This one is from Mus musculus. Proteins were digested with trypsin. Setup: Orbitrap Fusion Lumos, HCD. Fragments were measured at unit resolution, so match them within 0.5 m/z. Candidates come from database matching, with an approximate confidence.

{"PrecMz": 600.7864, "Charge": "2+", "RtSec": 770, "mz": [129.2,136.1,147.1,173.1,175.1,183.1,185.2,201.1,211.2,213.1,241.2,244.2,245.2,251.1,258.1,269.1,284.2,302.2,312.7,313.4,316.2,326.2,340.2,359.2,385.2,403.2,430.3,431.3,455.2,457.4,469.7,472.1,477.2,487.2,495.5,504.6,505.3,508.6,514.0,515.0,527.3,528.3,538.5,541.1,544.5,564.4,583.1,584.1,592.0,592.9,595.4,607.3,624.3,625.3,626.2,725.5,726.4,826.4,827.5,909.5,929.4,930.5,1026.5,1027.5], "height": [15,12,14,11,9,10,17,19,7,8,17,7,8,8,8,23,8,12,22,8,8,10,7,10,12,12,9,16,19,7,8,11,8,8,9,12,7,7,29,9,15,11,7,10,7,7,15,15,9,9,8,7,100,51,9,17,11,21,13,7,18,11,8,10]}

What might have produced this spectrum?
SSPCTTPPSAPR
How sure: 99%

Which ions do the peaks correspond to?
147.1 a2
175.1 b2 or y1
244.2 a3
312.7 y6^2
326.2 y3-NH3
430.3 y4
514.0 y10^2
527.3 y5
592.0 precursor-H2O^2
607.3 y6-NH3
624.3 y6
625.3 y6+i
725.5 y7
826.4 y8
827.5 y8+i
929.4 y9 or b10

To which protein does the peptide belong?
Ephrin type-B receptor 4 (Ephb4, P54761), residues 317 to 328.